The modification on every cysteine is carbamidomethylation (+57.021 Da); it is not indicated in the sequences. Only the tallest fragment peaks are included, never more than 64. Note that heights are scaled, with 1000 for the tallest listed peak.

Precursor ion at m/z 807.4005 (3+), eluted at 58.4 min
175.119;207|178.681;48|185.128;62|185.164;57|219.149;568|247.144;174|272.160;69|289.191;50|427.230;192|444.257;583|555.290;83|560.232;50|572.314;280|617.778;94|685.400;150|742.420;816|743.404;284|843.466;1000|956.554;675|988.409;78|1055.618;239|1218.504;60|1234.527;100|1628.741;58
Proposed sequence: FVDTNDGNKNEMVITGLQPATR
Confidence: fairly confident, 90%
Modified residues: none
Calculated monoisotopic mass: 2419.1802 Da
Precursor mass error: -0.2 ppm
Share of listed intensity explained: 88%
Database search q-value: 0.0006
Source protein: Fibronectin type-III domain-containing protein (DPMN_105112, A0A9D4HCR4)
Location: 492-513
Residues the ladder does not order: F1-V2, D3-E11, P19-T21
Assigned peaks:
175.119	y1
219.149	a2
247.144	b2
272.160	internal ITG
427.230	y4-NH3
444.257	y4
555.290	y5-NH3
560.232	b5-NH3
572.314	y5
617.778	b11^2
685.400	y6
742.420	y7
843.466	y8
956.554	y9
1055.618	y10
1234.527	b11

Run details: Species of origin: Dreissena polymorpha. Proteins were proteolysed with trypsin. Instrument used: Q Exactive HF.